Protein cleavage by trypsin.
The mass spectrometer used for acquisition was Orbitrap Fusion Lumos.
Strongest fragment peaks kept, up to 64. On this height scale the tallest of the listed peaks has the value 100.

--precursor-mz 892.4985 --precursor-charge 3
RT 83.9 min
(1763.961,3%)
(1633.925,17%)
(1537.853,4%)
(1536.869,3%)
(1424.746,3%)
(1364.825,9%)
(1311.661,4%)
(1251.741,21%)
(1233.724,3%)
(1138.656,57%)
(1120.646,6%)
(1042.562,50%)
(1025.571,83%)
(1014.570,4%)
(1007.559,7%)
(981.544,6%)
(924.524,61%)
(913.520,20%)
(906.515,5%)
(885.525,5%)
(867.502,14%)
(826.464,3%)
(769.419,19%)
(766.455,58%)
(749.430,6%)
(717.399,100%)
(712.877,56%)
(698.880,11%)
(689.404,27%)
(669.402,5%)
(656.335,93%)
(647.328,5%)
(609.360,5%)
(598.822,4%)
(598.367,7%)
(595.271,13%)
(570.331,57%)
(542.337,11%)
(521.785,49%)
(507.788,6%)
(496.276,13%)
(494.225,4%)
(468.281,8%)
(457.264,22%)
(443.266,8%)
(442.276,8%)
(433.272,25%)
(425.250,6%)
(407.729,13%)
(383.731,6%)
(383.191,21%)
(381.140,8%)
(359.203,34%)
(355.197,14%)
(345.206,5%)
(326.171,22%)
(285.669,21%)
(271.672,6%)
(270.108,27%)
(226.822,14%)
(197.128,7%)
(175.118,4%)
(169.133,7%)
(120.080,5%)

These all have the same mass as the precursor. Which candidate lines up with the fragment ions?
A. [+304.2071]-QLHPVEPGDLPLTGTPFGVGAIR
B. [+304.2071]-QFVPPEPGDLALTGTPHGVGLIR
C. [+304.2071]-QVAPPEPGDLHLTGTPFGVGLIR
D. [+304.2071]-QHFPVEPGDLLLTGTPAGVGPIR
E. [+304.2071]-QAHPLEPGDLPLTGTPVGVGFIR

[+304.2071]-QHFPVEPGDLLLTGTPAGVGPIR, candidate D. The b and y ions that match come to 2 for A, 2 for B, 2 for C, 30 for D and 3 for E.

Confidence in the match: high, 99%
Marked peaks:
m/z 175.12: y1
m/z 442.28: y4
m/z 598.37: y6
m/z 669.40: y7
m/z 766.46: y8
m/z 383.73: y8^2
m/z 867.50: y9
m/z 924.52: y10
m/z 1025.57: y11
m/z 1138.66: y12
m/z 1251.74: y13
m/z 1364.83: y14
m/z 1536.87: y16
m/z 1633.93: y17
m/z 433.27: b1
m/z 570.33: b2
m/z 285.67: b2^2
m/z 717.40: b3
m/z 359.20: b3^2
m/z 407.73: b4^2
m/z 913.52: b5
m/z 457.26: b5^2
m/z 1042.56: b6
m/z 521.79: b6^2
m/z 598.82: b8^2
m/z 1311.66: b9
m/z 656.34: b9^2
m/z 1424.75: b10
m/z 712.88: b10^2
m/z 769.42: b11^2
m/z 425.25: y4-NH3
m/z 749.43: y8-NH3
m/z 906.52: y10-H2O
m/z 1007.56: y11-H2O
m/z 1120.65: y12-H2O
m/z 1233.72: y13-H2O
m/z 647.33: b9-H2O^2
m/z 542.34: a2
m/z 689.40: a3
m/z 885.53: a5
m/z 1014.57: a6
m/z 169.13: internal-PV-CO
m/z 197.13: internal-PV
m/z 270.11: internal-PGD
m/z 326.17: internal-PVE
m/z 383.19: internal-VEPG
m/z 496.28: internal-PGDLL
m/z 595.27: internal-PVEPGD
m/z 609.36: internal-PGDLLL
m/z 120.08: immonium F